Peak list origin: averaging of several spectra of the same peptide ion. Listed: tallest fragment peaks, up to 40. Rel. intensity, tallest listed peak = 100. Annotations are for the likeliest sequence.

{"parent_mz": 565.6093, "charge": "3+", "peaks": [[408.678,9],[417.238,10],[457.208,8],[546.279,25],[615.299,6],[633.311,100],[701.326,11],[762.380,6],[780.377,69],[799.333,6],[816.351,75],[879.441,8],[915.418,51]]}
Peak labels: 417.238 = y3 +ELR; 546.279 = y4 +E; 633.311 = y5 +S; 780.377 = y6 +F; 879.441 = y7 +V; 457.208 = b4; 701.326 = b6 +PF; 816.351 = b7 +D; 408.678 = b7^2; 915.418 = b8 +V; 615.299 = y5-18
Suggested sequence: DGQRPFDVFSEELR
Estimated confidence: 99%
Mods: none
Molecular formula: C74H111N21O25
Calculated mass: 1693.8060 Da

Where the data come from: Organism of origin: Zea mays. Peptides were fragmented with CID.